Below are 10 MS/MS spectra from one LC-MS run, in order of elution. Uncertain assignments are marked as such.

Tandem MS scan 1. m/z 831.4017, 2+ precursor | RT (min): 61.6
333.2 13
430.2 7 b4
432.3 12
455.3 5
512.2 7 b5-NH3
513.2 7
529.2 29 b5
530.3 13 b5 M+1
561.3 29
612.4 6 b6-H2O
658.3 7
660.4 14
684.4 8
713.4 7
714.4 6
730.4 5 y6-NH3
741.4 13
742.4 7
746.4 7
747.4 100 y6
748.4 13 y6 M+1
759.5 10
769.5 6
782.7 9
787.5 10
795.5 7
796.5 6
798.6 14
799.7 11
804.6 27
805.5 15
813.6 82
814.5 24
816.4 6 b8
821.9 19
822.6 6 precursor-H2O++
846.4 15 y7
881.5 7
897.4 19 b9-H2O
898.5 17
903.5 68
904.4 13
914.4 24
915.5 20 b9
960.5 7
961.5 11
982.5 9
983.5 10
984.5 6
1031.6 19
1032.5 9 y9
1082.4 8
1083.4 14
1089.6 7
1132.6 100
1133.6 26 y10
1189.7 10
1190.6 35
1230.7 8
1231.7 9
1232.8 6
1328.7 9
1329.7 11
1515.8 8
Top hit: EGDKVTGEVQQ(deam)VEDK
How sure: unlikely
Competing matches: EGDKVTGEVQ(deam)QVEDK - unlikely
Localization is not certain.

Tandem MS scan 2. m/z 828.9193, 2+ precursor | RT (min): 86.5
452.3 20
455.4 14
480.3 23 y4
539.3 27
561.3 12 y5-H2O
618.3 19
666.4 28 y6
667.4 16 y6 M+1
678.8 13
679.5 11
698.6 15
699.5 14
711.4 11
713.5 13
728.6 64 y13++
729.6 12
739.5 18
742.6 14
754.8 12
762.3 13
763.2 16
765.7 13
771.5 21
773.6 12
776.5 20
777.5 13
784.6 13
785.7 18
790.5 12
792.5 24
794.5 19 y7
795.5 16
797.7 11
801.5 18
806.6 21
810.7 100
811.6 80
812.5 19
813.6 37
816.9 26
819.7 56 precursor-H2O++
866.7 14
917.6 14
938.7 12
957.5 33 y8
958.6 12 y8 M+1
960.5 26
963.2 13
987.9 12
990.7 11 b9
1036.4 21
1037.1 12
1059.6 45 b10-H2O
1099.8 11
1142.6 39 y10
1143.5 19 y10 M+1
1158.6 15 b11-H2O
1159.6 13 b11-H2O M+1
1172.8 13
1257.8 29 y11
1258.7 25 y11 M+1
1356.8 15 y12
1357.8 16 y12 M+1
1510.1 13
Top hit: SIVVDGQYQSVDAFK as its M+1 isotope
How sure: confident
Competing matches: n/a
Chemical formula: C74H114N18O25 | Order not fixed by the main ion series: S1-I2, G6-Q7, S10-V11, D12-K15

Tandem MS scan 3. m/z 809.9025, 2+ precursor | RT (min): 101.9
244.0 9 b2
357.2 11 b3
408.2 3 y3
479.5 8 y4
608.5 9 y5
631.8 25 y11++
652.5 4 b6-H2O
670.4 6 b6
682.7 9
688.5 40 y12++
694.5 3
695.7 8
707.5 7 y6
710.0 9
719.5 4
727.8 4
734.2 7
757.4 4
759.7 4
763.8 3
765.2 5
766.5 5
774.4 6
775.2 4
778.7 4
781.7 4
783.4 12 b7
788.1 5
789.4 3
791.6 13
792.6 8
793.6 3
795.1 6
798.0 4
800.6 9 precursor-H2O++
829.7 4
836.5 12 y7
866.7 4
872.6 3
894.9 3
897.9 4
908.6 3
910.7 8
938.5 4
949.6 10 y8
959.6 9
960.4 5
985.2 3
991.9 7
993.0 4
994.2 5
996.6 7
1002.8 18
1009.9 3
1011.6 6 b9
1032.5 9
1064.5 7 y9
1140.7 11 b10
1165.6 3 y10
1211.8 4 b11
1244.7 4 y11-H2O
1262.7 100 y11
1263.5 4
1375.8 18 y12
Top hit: (cam)-GELPTDIEVEAFNK
How sure: possible
Competing matches: GE(cam)LPTDIEVEAFNK - unlikely
Localization is not certain.

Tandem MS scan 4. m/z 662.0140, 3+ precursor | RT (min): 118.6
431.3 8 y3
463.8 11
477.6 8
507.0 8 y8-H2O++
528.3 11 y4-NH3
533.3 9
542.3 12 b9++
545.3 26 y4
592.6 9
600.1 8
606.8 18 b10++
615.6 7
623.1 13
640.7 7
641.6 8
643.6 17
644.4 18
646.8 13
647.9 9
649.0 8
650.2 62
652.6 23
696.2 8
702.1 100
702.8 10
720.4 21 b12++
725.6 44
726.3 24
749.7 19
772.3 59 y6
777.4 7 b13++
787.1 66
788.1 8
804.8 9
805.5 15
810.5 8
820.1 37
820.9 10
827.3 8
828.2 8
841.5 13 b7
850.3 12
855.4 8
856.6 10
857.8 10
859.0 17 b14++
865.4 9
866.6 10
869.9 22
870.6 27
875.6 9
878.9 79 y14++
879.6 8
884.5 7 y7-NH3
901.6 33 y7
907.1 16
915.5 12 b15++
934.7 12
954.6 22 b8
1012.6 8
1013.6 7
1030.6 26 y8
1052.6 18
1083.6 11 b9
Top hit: VQSLHEFLEENINYLK(+8)
How sure: confident
Competing matches: n/a
Chemical formula: C84[13C]6H138N20[15N]2O28 | Precursor error: +0.4 ppm | Order not fixed by the main ion series: V1-Q2, S3-F7, N11-I12

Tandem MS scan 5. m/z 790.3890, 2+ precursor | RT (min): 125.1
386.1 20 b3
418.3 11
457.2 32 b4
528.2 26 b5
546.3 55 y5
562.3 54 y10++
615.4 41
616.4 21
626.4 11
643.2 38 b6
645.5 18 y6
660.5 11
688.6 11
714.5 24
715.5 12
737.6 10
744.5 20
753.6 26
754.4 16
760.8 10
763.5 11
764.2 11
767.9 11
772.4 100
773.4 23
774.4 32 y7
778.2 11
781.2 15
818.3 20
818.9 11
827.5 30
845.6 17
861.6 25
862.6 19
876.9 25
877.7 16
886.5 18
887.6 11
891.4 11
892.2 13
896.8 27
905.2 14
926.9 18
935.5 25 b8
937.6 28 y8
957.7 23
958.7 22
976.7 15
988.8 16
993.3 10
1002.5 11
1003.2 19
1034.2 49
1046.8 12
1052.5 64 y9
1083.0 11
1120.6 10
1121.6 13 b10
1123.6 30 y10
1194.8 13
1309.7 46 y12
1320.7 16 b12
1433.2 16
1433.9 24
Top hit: (+26)-IMDAADYEVSQAIK
How sure: probable
Competing matches: n/a
Precursor error: +2.2 ppm | Order not fixed by the main ion series: I1-M2, Q11-A12, I13-K14

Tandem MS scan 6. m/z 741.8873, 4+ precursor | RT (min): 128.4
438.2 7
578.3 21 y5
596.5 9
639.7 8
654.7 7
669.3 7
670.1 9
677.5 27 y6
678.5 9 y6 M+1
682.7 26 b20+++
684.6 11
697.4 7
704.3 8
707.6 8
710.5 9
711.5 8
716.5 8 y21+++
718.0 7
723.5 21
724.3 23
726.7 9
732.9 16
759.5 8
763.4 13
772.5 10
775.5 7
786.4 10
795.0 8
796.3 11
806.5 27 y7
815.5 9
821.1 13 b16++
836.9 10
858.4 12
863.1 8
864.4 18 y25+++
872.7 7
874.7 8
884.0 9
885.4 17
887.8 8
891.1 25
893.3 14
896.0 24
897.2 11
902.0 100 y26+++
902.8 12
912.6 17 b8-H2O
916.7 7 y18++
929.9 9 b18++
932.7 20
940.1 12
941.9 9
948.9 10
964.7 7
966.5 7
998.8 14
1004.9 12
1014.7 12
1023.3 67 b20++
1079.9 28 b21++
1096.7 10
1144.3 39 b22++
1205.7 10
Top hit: FILEGEKLSDGSGVAHFAEGIEVGQVFK as its M+1 isotope
How sure: confident
Competing matches: n/a
Chemical formula: C135H207N33O42 | Order not fixed by the main ion series: F1-I2, E4-K7, L8-D10, G11-H16, F17-A18, E19-G20, G24-K28

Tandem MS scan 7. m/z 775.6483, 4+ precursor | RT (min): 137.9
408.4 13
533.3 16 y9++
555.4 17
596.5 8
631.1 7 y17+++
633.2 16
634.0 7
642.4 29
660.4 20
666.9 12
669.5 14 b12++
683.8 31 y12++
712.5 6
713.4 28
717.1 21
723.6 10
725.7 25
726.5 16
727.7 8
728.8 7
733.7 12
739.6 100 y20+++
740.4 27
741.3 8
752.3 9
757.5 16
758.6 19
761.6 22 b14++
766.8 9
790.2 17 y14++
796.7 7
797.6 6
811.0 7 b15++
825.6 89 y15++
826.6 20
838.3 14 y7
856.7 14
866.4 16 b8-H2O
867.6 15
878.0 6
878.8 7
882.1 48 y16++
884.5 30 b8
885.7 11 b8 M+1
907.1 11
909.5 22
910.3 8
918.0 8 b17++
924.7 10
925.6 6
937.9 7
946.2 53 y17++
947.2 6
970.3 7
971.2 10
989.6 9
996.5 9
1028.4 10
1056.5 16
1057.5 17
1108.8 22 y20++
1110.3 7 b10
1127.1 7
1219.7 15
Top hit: (cam)-VHETDTGSPEVQIAVLTAEINAVNEHLR
How sure: possible
Competing matches: VH(cam)ETDTGSPEVQIAVLTAEINAVNEHLR - unlikely
Localization is not certain.

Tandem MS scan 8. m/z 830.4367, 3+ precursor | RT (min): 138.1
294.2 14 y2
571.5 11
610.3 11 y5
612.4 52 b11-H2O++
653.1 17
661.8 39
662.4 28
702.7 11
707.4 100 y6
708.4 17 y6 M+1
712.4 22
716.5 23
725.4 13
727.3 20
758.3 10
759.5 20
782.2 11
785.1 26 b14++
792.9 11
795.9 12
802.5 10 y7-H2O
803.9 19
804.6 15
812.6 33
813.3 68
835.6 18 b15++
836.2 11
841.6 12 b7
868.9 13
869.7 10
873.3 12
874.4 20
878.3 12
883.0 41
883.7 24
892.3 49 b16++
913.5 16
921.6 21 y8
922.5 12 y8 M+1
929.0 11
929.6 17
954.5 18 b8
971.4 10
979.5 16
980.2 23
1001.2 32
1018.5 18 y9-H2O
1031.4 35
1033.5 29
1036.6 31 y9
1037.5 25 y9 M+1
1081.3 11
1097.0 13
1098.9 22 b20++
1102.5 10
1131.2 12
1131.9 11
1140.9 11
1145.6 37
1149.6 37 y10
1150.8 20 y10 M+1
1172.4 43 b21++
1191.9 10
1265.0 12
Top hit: (cam)-AKQDVIELEGTVLDTLPNAMFK
How sure: possible
Competing matches: AKQD(cam)VIELEGTVLDTLPNAMFK - unlikely; AK(cam)QDVIELEGTVLDTLPNAMFK - unlikely
Localization is not certain.

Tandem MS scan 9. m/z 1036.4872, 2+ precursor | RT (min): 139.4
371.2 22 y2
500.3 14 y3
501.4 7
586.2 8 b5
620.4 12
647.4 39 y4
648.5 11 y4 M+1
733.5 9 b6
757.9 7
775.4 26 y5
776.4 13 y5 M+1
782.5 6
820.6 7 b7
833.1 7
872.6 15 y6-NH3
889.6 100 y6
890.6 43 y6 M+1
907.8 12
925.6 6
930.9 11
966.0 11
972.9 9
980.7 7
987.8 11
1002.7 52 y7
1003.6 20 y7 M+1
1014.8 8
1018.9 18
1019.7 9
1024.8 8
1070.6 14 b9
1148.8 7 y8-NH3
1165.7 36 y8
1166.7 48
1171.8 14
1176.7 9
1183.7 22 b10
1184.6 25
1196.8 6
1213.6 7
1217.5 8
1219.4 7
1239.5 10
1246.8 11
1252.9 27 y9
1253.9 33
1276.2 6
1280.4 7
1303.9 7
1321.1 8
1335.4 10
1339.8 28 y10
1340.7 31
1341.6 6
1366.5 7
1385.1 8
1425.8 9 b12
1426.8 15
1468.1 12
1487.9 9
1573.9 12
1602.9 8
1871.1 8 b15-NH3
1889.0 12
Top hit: VIEEDFSSYINQFEWR(+10)
How sure: confident
Competing matches: n/a
Chemical formula: C89[13C]6H132N18[15N]4O30 | Precursor error: +1.7 ppm | Order not fixed by the main ion series: V1-D5, W15-R16

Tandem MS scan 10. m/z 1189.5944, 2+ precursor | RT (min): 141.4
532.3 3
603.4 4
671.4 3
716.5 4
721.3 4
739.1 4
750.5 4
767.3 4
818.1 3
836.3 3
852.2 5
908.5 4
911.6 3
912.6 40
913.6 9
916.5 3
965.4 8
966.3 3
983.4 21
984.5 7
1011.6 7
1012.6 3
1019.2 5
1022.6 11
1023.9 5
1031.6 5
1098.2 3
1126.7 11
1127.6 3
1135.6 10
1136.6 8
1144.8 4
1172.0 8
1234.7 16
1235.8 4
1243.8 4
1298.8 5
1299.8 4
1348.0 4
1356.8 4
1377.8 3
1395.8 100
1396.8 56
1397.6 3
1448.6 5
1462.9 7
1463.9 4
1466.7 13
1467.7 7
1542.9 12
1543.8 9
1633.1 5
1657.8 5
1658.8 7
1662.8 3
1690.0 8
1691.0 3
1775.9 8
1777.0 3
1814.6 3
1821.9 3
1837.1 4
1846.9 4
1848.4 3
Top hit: not identified

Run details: Taxon: Staphylococcus aureus subsp. aureus str. Newman. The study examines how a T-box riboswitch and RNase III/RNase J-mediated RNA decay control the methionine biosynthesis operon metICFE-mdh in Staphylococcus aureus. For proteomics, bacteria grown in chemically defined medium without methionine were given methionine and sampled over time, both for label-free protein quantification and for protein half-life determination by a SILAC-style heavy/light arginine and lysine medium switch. Glass-bead lysis, TCEP reduction, iodoacetamide alkylation, tryptic in-solution digest, C18 ZipTip desalting; nanoLC (20 cm C18, 180 min acetonitrile gradient) on Orbitrap Elite/Velos Pro, full scan at 60,000 resolution, top-20 CID MS/MS in ion trap. Proteins were proteolysed with trypsin. Precursor fragmentation: CID. MS2 resolution: low (0.5 m/z tolerance).